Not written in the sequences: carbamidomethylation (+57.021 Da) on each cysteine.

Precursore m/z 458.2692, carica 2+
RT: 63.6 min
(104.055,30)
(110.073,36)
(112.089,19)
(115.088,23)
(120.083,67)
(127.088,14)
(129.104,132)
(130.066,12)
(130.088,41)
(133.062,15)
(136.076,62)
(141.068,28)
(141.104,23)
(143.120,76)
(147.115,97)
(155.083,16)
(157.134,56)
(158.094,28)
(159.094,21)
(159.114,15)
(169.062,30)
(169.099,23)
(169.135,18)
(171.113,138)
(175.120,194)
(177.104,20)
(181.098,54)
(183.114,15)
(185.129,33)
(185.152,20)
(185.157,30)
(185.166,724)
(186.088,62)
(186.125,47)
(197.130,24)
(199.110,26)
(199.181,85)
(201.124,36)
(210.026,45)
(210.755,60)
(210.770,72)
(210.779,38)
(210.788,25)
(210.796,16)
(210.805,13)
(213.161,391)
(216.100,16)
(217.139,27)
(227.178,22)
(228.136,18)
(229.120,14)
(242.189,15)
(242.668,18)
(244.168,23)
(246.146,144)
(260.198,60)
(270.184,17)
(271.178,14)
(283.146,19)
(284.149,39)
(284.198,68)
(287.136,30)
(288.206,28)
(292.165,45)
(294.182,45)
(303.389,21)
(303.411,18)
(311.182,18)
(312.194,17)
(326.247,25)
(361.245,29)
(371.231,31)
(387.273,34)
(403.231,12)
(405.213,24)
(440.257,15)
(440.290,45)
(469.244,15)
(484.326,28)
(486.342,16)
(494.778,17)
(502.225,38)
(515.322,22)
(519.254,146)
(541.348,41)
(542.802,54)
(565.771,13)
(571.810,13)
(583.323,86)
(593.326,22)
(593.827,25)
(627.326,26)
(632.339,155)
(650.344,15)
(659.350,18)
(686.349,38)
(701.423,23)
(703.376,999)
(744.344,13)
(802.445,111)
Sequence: LVALNTER
Match confidence: confident, 99%
Mods: none | Chemical formula: C39H70N12O13 | Matched intensity: 56% | Cleavages seen: 6 of 7 | Protein's organism: Drosophila melanogaster
Peak assignments: 703.376 y6; 185.166 a2; 213.161 b2; 175.120 y1; 632.339 y5; 519.254 y4; 171.113 VA internal; 802.445 y7; 143.120 VA-28 internal; 284.198 b3; 157.134 AL-28 internal; 502.225 y4-17; 686.349 y6-17; 185.129 AL internal; 287.136 y2-17; 158.094 y1-17; 405.213 y3; 112.089 immonium R-17; 228.136 LN internal; 216.100 NT internal

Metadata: The sample was prepared from Drosophila melanogaster. Digestion: trypsin. Fragmented by HCD.